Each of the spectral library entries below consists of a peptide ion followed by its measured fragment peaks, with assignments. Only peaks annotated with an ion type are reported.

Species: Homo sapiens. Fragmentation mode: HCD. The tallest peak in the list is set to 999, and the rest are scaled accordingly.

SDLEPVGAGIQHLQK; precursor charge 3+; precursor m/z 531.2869
110.072	22	immonium H
129.102	133	y1-H2O
130.087	70	y1-NH3
147.113	137	y1
157.097	23	internal-VG
169.134	999	internal-PV-CO
175.072	248	a2
197.129	363	internal-PV
201.124	129	internal-DL-CO
203.066	420	b2
215.139	235	internal-LE-CO
229.118	31	internal-DL
242.149	29	internal-IQ
243.134	317	internal-LE
251.150	28	internal-HL
254.150	210	internal-PVG
257.161	116	y2-H2O
258.144	152	y2-NH3
275.171	122	y2
288.154	64	a3
298.139	82	b3-H2O
299.172	50	internal-GIQ
316.150	391	b3
325.187	118	internal-PVGA
379.209	81	internal-IQH
382.208	55	internal-PVGAG
388.256	136	y3
412.244	31	y7^2
417.200	46	a4
427.181	51	b4-H2O
445.194	75	b4
447.761	26	y8^2
476.273	188	y9^2
495.294	63	internal-PVGAGI
507.266	25	internal-QHLQ
525.316	255	y4
525.807	88	y10^2
565.827	32	y11-NH3^2
574.334	431	y11^2
629.849	118	y12-H2O^2
636.351	183	y5-NH3
653.372	196	y5
766.456	64	y6
823.479	426	y7
894.514	96	y8
934.518	73	y9-NH3
951.538	930	y9
1050.601	138	y10
1147.649	31	y11
1148.659	31	y11 iso1
Posterior probability: 0.99